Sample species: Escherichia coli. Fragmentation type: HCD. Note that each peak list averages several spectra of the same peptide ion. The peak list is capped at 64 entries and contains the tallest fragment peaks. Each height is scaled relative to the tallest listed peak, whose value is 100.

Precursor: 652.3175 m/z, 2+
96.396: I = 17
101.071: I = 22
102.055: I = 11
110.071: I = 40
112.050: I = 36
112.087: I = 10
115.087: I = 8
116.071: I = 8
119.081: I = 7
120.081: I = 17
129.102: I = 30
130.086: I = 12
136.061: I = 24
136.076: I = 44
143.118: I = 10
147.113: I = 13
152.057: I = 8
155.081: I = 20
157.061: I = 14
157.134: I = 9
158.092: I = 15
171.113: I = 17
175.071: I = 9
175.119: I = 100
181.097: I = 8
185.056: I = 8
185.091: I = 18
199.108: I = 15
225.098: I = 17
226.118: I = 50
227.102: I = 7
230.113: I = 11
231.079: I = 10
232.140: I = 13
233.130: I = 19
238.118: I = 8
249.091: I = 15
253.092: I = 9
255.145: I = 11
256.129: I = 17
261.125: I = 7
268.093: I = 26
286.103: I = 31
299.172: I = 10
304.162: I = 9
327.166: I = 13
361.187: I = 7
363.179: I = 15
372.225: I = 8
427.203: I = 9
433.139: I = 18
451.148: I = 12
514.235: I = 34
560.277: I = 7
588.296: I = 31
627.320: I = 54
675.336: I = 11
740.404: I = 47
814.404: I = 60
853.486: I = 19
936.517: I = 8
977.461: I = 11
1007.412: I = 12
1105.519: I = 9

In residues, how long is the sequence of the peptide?
13 residues.

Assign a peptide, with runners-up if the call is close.
TPGAYPGVGAEER - 0.95

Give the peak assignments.
mz,ion
175.119,y1+ +R
304.162,y2+ +E
814.404,y8+
977.461,y9+ +Y
1105.519,y11+ +GA
199.108,b2+ +TP
256.129,b3+ +G
327.166,b4+ +A
158.092,y1-NH3+
181.097,b2-H2O+
238.118,b3-H2O+
171.113,a2+
299.172,a4+
226.118,int. PGA
102.055,immonium E
112.087,immonium R-NH3
136.076,immonium Y
Further peaks fit a co-eluting peptide: DSTM[+15.9949]IIISHDR, 2+, precursor 652.32. Ions: y3+ 427.203, b4+ 451.148, y4+ 514.235, y5+ 627.320, y6+ 740.404, y7+ 853.486